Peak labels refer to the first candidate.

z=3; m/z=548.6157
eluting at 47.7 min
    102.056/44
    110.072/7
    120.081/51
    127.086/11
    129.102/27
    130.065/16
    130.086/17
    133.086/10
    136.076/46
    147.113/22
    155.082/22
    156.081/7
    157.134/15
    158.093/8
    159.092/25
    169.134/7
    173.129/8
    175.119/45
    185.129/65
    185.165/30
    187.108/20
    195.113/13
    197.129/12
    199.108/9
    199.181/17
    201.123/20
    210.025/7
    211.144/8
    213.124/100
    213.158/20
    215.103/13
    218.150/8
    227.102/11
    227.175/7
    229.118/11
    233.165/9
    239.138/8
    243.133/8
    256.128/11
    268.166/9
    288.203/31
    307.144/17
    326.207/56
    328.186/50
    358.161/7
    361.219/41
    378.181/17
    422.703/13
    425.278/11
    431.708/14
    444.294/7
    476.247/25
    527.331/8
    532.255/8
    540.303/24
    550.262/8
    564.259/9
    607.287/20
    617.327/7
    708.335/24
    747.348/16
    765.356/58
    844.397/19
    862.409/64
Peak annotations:
  175.119 y1 +R
  361.219 y3 +SV
  476.247 y4 +D
  607.287 y5 +M
  708.335 y6 +T
  765.356 y7 +G
  862.409 y8 +P
  431.708 y8++
  213.124 b2 +(+42.01)-AV
  326.207 b3 +L
  425.278 b4 +V
  540.303 b5 +D
  158.093 y1-NH3
  747.348 y7-H2O
  844.397 y8-H2O
  422.703 y8-H2O++
  195.113 b2-H2O
  185.129 a2
  127.086 internal PG-CO
  155.082 internal PG
  187.108 internal SV
  199.108 internal EP-CO
  201.123 internal DL-CO
  215.103 internal VD
  227.102 internal EP
  229.118 internal DL
  243.133 internal LE
  256.128 internal PGT
  328.186 internal LVD
  358.161 internal DLE
  102.056 E immonium
Best hit: (+42.01)-AVLVDLEPGTMDSVR
Match probability: 0.99
Modified residues: acetylation on the N-terminus
Calculated mass: 1642.8236 Da

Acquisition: The biological material was derived from Homo sapiens. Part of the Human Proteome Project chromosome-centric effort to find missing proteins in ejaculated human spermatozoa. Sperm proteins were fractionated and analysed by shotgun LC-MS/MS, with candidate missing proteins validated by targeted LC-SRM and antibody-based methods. Digestion protease: trypsin. Method used for fragmentation: HCD.